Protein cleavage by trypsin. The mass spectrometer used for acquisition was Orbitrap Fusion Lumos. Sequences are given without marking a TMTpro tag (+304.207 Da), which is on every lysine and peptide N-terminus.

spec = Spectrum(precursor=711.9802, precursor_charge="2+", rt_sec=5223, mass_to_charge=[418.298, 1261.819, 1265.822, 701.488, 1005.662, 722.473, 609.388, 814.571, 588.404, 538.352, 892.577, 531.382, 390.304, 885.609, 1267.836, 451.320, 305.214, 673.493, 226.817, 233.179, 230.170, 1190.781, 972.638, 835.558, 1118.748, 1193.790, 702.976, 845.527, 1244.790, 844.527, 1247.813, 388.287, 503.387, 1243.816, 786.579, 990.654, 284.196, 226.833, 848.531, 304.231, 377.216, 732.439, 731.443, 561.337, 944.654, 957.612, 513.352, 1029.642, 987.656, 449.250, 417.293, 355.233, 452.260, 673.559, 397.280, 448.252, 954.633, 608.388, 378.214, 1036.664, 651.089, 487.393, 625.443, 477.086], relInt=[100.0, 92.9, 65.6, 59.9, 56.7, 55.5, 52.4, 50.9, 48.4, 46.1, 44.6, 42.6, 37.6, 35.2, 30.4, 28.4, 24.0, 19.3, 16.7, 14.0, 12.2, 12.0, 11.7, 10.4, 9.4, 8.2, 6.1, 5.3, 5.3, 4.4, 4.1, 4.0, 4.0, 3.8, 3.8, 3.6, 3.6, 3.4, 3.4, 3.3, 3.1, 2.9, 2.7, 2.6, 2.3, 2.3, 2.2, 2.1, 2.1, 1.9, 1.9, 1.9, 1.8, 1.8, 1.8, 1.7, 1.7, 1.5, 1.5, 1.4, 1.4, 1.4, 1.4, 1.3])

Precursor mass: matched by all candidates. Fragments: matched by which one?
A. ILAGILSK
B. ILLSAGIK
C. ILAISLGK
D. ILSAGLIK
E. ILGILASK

Candidate E.

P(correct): 99%
Marked peaks:
* 284.196 = internal LGI
* 305.214 = cleaved tag
* 355.233 = internal GILA
* 390.304 = a1
* 397.280 = internal LGIL
* 418.298 = b1
* 451.320 = y1
* 503.387 = a2
* 531.382 = b2
* 538.352 = y2
* 588.404 = b3
* 609.388 = y3
* 673.493 = a4
* 701.488 = b4
* 702.976 = parent-H2O++
* 722.473 = y4
* 786.579 = a5
* 814.571 = b5
* 835.558 = y5
* 885.609 = b6
* 892.577 = y6
* 954.633 = b7-H2O
* 972.638 = b7
* 987.656 = y7-H2O
* 1005.662 = y7